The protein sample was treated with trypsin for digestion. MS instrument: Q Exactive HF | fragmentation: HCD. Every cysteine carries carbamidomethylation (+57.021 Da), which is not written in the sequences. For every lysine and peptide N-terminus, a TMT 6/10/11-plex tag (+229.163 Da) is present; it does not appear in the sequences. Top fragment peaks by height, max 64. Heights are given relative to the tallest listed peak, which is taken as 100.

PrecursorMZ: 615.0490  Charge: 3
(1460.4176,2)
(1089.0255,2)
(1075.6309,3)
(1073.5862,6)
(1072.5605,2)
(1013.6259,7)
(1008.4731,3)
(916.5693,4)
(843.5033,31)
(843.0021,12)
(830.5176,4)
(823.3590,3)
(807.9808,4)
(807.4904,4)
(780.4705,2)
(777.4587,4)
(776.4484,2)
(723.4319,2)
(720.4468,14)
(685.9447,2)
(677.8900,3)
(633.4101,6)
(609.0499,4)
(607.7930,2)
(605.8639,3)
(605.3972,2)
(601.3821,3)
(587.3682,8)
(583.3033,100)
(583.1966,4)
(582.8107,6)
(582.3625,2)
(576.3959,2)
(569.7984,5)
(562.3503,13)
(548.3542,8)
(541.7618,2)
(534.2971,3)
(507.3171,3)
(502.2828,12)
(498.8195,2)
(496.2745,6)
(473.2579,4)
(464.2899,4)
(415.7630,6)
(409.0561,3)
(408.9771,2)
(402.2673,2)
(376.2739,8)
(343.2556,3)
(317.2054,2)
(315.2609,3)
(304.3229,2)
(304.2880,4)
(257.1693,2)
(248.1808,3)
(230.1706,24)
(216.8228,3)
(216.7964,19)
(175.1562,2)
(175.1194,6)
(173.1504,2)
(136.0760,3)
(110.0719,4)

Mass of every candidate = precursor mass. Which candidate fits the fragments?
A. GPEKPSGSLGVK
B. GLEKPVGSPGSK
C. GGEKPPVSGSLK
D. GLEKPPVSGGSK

The answer is GGEKPPVSGSLK, option C.

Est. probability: 99%
Peak annotations:
376.2739: y1
576.3959: y3
633.4101: y4
720.4468: y5
916.5693: y7
1013.6259: y8
507.3171: y8²⁺
685.9447: y9²⁺
473.2579: b3
830.5176: b4
415.7630: b4²⁺
464.2899: b5²⁺
562.3503: b7²⁺
605.8639: b8²⁺
677.8900: b10²⁺
609.0499: precursor-H2O³⁺
230.1706: intact tag